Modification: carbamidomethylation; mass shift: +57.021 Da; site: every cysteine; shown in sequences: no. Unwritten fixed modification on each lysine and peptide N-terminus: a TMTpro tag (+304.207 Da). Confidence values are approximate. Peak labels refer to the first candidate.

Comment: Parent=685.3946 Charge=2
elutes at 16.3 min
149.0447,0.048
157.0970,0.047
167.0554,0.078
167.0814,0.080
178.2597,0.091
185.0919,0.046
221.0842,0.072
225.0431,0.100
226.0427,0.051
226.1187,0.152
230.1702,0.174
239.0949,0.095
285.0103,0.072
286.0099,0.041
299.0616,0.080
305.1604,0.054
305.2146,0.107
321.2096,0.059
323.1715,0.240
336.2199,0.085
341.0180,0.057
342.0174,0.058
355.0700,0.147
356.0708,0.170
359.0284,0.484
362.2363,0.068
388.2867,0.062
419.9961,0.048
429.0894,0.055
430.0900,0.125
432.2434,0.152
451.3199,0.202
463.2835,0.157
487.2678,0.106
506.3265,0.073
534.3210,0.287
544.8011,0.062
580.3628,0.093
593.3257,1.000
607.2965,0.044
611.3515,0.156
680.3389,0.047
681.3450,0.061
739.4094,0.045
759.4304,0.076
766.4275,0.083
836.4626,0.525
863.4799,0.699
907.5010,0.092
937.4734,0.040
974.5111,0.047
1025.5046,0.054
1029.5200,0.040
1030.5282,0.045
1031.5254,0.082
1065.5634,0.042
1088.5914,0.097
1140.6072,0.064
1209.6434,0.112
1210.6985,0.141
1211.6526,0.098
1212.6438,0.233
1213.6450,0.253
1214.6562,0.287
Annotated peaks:
y1 +K 451.3199
y2 +C 611.3515
y3 +Q 739.4094
y4 +P 836.4626
y5 +A 907.5010
b1 +G 362.2363
b2 +T 463.2835
b3 +A 534.3210
b5 +PQ 759.4304
a3 506.3265
cleaved tag 305.2146
Best match: GTAPQCK, 0.99
Modified residues: only the fixed ones
Error: +4.8 ppm
Explained intensity: 21%
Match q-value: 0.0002
Order not shown by the fragments: none

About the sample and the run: organism=Mus musculus. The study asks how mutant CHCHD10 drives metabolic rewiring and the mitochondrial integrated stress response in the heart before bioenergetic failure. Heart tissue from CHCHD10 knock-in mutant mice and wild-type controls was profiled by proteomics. Experimental condition: material: heart. Proteolytic enzyme: trypsin. Run on Orbitrap Fusion Lumos, fragmented with HCD.